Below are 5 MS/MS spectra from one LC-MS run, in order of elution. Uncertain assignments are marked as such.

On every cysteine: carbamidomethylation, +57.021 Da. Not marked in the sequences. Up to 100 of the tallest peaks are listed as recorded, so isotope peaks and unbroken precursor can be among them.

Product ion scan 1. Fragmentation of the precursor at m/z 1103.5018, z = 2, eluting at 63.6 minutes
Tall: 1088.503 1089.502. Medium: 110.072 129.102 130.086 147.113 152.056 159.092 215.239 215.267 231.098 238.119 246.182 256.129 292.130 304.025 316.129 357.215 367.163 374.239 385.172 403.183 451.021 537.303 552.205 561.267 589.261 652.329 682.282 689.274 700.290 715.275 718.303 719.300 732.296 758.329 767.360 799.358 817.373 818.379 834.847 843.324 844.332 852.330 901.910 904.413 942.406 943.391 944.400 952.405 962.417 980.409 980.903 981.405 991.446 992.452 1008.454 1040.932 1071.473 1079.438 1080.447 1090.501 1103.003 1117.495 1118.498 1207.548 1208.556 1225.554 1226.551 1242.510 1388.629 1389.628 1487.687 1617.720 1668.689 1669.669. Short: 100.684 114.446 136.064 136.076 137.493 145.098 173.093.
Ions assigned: no assignments
Call: unassigned

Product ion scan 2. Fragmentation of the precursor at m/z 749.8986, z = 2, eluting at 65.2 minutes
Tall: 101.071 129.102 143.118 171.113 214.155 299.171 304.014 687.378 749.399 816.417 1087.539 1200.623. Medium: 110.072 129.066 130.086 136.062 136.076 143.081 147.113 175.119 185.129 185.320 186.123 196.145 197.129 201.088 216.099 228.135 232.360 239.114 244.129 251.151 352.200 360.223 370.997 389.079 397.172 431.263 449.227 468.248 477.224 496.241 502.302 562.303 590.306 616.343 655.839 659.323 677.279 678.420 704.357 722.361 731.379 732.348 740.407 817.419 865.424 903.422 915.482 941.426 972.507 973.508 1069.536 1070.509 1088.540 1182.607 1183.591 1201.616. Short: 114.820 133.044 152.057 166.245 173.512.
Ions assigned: no assignments
Call: no peptide assigned

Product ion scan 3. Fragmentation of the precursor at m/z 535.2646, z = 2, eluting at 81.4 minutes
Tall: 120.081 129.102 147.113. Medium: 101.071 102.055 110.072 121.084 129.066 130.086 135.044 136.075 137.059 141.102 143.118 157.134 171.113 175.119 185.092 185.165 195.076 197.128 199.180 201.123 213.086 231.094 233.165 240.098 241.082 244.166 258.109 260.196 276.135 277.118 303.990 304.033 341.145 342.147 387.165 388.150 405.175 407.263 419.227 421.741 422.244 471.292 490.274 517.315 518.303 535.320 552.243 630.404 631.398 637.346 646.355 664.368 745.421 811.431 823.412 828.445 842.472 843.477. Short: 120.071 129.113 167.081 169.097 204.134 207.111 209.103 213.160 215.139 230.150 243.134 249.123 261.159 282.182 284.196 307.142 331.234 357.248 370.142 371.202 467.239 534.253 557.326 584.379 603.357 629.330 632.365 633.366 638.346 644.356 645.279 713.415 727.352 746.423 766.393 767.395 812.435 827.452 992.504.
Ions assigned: 147.113 = y1; 260.196 = y2; 407.263 = y3; 664.368 = y5; 811.431 = y6; 129.102 = y1-H2O; 130.086 = y1-NH3; 517.315 = y4-H2O; 646.355 = y5-H2O; 241.082 = b2-H2O; 388.150 = b3-H2O; 102.055 = a1; 231.094 = a2; 387.165 = int. FEQ-H2O; 405.175 = int. FEQ; 552.243 = int. FEQF; 101.071 = imm Q; 120.081 = imm F; 121.084 = imm F M+1; 812.435 = y6 M+1
Call: EEFEQFIK - 90%

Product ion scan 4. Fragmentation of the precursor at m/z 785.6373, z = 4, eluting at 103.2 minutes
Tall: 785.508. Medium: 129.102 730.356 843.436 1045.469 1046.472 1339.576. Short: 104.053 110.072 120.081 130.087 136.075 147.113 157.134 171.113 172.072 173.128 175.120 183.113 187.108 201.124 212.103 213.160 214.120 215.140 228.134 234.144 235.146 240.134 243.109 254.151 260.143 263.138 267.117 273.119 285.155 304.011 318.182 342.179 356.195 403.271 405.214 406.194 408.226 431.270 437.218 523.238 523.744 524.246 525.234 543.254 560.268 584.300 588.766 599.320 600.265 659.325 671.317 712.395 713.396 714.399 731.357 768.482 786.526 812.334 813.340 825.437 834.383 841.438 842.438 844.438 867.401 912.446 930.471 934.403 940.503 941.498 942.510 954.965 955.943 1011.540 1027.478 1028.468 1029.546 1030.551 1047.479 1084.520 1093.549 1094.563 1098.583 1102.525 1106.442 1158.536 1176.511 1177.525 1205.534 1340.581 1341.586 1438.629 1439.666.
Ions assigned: no assignments
Call: no confident match

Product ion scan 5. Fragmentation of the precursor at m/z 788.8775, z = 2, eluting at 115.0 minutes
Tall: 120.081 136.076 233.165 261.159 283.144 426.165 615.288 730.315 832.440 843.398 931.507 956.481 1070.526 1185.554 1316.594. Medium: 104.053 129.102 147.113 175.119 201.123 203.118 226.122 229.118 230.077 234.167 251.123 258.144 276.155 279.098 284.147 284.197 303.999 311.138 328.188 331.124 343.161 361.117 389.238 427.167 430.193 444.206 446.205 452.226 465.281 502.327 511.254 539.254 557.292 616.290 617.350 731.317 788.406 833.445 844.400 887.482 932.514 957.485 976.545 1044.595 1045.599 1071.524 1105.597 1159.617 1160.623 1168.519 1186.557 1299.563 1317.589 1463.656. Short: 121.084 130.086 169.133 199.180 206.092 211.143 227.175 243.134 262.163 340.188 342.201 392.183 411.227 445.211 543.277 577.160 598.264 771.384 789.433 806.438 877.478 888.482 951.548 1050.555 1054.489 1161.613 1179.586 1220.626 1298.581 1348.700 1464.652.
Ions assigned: no assignments
Call: not identified

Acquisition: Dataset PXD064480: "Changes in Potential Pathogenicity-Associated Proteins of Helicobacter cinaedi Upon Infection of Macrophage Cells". The sample originates from Helicobacter cinaedi CCUG 18818 = ATCC BAA-847. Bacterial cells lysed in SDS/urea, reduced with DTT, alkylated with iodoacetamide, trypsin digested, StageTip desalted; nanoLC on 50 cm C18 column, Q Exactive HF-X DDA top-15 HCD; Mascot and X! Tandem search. The sample: strain: ATCC BAA-847. Peptides were produced with trypsin as the protease.